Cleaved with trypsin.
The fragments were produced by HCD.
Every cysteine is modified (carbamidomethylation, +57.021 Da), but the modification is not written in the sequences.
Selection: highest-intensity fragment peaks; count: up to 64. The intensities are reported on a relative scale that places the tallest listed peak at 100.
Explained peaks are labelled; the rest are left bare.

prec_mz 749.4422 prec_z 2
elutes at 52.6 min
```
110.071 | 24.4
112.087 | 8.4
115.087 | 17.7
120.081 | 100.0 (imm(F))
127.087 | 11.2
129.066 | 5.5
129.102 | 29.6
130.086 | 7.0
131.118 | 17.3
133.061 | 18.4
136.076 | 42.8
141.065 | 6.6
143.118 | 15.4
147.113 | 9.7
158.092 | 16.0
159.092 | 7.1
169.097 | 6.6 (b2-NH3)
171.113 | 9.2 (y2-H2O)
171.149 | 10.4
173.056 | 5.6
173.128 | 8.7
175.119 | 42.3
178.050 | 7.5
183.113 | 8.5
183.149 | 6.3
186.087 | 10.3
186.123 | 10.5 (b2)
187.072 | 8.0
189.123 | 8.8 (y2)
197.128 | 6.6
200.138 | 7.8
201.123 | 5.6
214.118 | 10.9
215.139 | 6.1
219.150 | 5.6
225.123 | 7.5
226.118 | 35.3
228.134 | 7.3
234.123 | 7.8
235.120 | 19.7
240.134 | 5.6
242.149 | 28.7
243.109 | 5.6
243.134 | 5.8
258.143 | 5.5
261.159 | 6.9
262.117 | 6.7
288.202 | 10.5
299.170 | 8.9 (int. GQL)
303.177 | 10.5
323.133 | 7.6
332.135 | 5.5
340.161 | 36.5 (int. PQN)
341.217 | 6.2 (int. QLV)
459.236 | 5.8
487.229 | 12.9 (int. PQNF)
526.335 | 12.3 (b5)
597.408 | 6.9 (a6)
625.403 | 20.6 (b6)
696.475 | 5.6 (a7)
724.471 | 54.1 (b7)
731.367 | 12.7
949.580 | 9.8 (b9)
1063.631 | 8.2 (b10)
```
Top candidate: KGQLVVVPQNFVVA
Posterior probability: 0.99
Other contenders: none
Modifications: none
Calculated mass: 1496.8715 Da
Matched intensity: 35%
Bonds covered: 7 of 13
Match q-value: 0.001